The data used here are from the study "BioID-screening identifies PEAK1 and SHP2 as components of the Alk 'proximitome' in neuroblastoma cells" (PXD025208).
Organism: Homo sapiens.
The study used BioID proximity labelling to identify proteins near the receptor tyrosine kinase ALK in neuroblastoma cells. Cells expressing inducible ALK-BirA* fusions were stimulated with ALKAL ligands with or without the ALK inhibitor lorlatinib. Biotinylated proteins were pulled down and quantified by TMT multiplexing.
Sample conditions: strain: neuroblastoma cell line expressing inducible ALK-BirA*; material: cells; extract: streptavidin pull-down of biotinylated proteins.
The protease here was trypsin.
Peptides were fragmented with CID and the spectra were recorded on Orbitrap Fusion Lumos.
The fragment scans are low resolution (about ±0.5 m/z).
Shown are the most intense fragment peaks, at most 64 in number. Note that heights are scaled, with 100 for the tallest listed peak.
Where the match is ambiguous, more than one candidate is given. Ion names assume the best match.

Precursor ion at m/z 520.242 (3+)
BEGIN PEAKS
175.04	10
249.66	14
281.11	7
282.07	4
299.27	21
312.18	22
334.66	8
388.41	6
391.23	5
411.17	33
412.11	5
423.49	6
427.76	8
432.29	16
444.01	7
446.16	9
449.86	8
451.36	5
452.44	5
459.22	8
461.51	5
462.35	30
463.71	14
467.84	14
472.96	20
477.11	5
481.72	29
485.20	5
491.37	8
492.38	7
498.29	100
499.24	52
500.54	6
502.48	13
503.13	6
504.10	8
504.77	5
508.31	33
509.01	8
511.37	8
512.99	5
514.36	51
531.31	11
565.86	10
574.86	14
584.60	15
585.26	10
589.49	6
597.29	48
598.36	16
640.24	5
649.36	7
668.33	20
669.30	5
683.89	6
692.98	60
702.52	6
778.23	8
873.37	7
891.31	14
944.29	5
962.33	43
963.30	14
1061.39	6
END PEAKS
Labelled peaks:
312.18  y2+ +HR
411.17  y3+ +V
498.29  y4+ +S
249.66  y4++
597.29  y5+ +V
299.27  y5++
668.33  y6+ +A
334.66  y6++
584.60  y10++
649.36  y11++ +E
778.23  b7+
891.31  b8+ +L
446.16  b8++
962.33  b9+ +A
481.72  b9++
1061.39  b10+ +V
531.31  b10++
574.86  b11++ +S
640.24  y11-H2O++
873.37  b8-H2O+
944.29  b9-H2O+
565.86  b11-H2O++
175.04  y1+ or b2+
462.35  y12+++ or b13+++
692.98  y12++ or b13++
514.36  precursor-H2O+++
412.11  y3+ isotope
598.36  y5+ isotope
669.30  y6+ isotope
963.30  b9+ isotope
Candidates:
  SSSEHC[Methylthio]TLAVSVHR | near certain, 99%
PTMs: methylthio (MMTS) blocking on C6; Molecular formula: C62H103N21O22S2; Theoretical neutral mass: 1557.7028 Da; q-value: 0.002; Source protein: ALK tyrosine kinase receptor (ALK, Q9UM73); Order not shown by the fragments: H5-T7, H13-R14